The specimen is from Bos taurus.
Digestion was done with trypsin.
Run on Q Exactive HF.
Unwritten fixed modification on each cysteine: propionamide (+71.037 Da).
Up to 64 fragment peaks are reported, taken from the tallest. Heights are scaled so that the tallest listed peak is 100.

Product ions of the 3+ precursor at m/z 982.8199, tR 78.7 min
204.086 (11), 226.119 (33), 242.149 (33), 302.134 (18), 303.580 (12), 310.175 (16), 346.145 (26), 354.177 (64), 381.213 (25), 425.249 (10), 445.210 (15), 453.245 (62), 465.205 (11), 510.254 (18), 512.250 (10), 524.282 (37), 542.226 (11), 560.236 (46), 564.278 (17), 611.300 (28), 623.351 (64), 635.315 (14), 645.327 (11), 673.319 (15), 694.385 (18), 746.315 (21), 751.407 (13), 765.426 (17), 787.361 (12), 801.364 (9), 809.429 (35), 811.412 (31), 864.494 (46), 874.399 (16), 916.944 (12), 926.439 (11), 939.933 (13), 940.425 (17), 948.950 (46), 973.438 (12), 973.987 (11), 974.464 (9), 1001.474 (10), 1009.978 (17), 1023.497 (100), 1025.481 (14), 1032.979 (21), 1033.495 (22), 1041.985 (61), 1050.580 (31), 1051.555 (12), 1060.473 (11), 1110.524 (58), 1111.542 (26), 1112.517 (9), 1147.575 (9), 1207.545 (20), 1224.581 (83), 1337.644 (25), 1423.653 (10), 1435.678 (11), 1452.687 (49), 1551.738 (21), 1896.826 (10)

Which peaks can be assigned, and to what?
y2 +YK 310.175
y3 +A 381.213
y4 +E 510.254
y5 +T 611.300
y7 +SL 811.412
y8 +D 926.439
y9 +P 1023.497
y9 2+ 512.250
y10 +S 1110.524
y11 +N 1224.581
y12 +I 1337.644
y13 +D 1452.687
y14 +V 1551.738
y17 2+ +PTM(+15.99) 948.950
y18 2+ +W 1041.985
b2 +IQ 242.149
b6 694.385
b7 +A 765.426
b8 +V 864.494
b9 +W 1050.580
y11-NH3 1207.545
y13-NH3 1435.678
y17-CH4SO 2+ 916.944
y17-H2O 2+ 939.933
y17-NH3 2+ 940.425
y18-H2O 2+ 1032.979
y18-NH3 2+ 1033.495
internal-QP 226.119
internal-TEA 302.134
internal-PTM(+15.99) 346.145
internal-QPQ 354.177
internal-PTM(+15.99)V 445.210
internal-PQQV 453.245
internal-PQQVA 524.282
internal-PTM(+15.99)VD 560.236
internal-PQQVAV 623.351
internal-PTM(+15.99)VDI 673.319

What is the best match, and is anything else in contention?
IQPQQVAVWPTM(+15.99)VDINSPDSLTEAYK (prob. 99%)

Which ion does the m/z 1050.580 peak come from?
mz=1050.580; ion=b9; description=the first 9 residues (IQPQQVAVW), charge 1+